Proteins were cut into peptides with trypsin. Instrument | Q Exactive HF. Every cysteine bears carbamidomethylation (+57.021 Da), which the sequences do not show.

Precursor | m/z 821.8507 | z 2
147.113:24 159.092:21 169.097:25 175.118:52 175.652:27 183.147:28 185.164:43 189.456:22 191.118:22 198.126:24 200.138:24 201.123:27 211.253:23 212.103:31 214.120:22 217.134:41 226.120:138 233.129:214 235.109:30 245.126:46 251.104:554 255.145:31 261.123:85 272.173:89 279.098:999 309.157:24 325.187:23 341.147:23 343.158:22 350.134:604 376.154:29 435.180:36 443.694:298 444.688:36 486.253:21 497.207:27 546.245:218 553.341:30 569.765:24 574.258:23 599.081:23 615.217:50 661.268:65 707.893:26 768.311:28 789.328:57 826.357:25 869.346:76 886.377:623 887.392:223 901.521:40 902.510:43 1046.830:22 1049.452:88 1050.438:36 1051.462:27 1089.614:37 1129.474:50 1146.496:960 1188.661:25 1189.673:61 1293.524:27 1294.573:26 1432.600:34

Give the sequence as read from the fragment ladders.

Precursor (2+) at m/z 821.8507: neutral mass 1641.687 Da.

The y series goes from the C-terminus, and its starting value is water plus a proton (19.018):
y1 175.118: +156.100 = R
y2 272.173: +97.055 = P
y4 546.245: +274.072 = a gap that could be C(+57.02) + N
y5 661.268: +115.023 = D
y6 789.328: +128.060 = Q
y7 886.377: +97.049 = P
y8 1049.452: +163.075 = Y
y9 1146.496: +97.044 = P
Remainder from the last y ion to MH+: 496.20 = an unassigned stretch

b series from the N-terminal end, starting value H+ (1.007):
b2 279.098: +278.091 = a gap that could be D + Y, or F + M, or M + M(+15.99)
b3 350.134: +71.036 = A
b4 497.207: +147.073 = F

Reading, N- to C-terminus: [gap 278.091]AFPYPQD[gap 274.072]PR (unresolved stretches are given as masses).

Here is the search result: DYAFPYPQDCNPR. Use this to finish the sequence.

DY weighs 278.090, for the gap of 278.091.
C[+57.0215]N weighs 274.074, for the gap of 274.072.
Calculated mass 1641.688 Da; observed 1641.687 Da.

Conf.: firm
Ion assignments: 175.118 -> y1 +R, 272.173 -> y2 +P, 546.245 -> y4 +CN, 661.268 -> y5 +D, 789.328 -> y6 +Q, 886.377 -> y7 +P, 443.694 -> y7++, 1049.452 -> y8 +Y, 1146.496 -> y9 +P, 279.098 -> b2 +DY, 350.134 -> b3 +A, 497.207 -> b4 +F, 255.145 -> y2-NH3, 869.346 -> y7-NH3, 435.180 -> y7-NH3++, 1129.474 -> y9-NH3, 251.104 -> a2, 212.103 -> int NP, 217.134 -> int FP-CO, 226.120 -> int PQ, 233.129 -> int PY-CO, 235.109 -> int YA, 245.126 -> int FP, 261.123 -> int PY, 341.147 -> int PQD, 615.217 -> int PQDCN